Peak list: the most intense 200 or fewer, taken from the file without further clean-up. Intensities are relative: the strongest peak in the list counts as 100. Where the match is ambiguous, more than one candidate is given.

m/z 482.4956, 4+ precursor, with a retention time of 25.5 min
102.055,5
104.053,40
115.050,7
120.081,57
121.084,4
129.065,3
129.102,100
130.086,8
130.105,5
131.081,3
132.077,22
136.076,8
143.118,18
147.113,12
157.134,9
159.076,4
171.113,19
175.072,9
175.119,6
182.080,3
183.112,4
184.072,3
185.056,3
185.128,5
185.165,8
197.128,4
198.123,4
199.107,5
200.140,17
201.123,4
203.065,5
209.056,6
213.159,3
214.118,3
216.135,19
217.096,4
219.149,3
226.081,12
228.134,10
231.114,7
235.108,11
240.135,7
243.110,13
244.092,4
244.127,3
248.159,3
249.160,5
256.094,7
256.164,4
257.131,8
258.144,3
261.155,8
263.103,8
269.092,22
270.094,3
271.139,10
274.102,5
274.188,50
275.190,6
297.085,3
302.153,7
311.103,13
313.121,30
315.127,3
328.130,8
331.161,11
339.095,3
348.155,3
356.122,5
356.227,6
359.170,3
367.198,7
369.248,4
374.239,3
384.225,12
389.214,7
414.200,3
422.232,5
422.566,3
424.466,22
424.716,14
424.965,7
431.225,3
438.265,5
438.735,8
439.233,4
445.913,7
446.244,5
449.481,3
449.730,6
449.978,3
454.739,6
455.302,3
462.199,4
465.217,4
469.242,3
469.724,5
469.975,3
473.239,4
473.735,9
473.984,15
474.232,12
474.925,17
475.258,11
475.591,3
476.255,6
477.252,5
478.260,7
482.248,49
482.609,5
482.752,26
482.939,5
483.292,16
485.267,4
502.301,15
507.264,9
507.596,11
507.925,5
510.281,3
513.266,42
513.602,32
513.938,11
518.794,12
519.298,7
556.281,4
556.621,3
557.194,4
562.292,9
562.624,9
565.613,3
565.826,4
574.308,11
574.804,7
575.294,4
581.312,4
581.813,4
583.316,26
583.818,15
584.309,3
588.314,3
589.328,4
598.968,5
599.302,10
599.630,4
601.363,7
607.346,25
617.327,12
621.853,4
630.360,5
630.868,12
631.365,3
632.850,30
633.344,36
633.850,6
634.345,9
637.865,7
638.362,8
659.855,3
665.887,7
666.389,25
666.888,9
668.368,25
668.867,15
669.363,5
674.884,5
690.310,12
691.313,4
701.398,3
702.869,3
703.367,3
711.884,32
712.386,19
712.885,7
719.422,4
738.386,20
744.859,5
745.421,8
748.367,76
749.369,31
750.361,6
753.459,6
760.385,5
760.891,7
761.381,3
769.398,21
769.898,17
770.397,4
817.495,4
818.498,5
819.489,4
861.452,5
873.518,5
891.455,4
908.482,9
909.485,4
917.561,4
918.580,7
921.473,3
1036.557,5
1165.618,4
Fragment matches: 147.113 y_1 +K, 261.155 y_2 +N, 131.081 y_2^2, 374.239 y_3 +L, 502.301 y_4 +Q, 617.327 y_5 +D, 745.421 y_6 +K, 908.482 y_7 +Y, 518.794 y_8^2 +K, 1165.618 y_9 +E, 583.316 y_9^2, 389.214 y_9^3, 632.850 y_10^2 +V, 422.232 y_10^3, 668.368 y_11^2 +A, 445.913 y_11^3, 711.884 y_12^2 +S, 474.925 y_12^3, 769.398 y_13^2 +D, 513.266 y_13^3, 562.292 y_14^3 +F, 243.110 b_2 +NQ, 556.281 b_14^3, 129.102 y_1-18, 130.086 y_1-17, 244.127 y_2-17, 356.227 y_3-18, 485.267 y_4-17, 891.455 y_7-17, 510.281 y_8-17^2, 574.308 y_9-18^2, 659.855 y_11-17^2, 703.367 y_12-17^2, 760.385 y_13-18^2, 760.891 y_13-17^2, 226.081 b_2-17, 240.135 int(SAV-18), 256.094 int(DSA-18), 258.144 int(SAV), 274.102 int(DSA), 102.055 immonium E, 120.081 immonium F, 136.076 immonium Y, 121.084 immonium F+i, 130.105 y_1-18+i, 422.566 y_10^3+i, 446.244 y_11^3+i, 475.258 y_12^3+i, 475.591 y_12^3+2i, 513.602 y_13^3+i, 513.938 y_13^3+2i, 519.298 y_8^2+i, 562.624 y_14^3+i, 574.804 y_9-18^2+i, 583.818 y_9^2+i, 668.867 y_11^2+i, 669.363 y_11^2+2i, 712.386 y_12^2+i, 712.885 y_12^2+2i, 769.898 y_13^2+i, 770.397 y_13^2+2i, 909.485 y_7+i
Proposed peptide: NQFDSAVEKYKDQLNK
ID confidence: near certain, 99%
Mods: none | Calculated mass: 1925.9483 Da | Share of listed intensity explained: 38% | Bond coverage: 14 of 15 | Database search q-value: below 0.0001

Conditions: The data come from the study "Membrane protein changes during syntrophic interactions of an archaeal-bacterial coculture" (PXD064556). The study covers Nitratidesulfovibrio vulgaris str. Hildenborough and Methanococcus maripaludis S2. Stationary-phase cells pelleted, washed, sonicated in Tris; 100 µg protein reduced, alkylated and trypsin-digested by protein aggregation capture; peptides analysed by EASY nanoLC1000 with Orbitrap Exploris 480 MS/MS, label-free. Experimental condition: treatment: monoculture; material: whole cells; medium: CCMA medium, anaerobic, 37 °C; time: stationary phase. enzyme=trypsin. Note that the data were acquired on Orbitrap Exploris 480 with HCD fragmentation.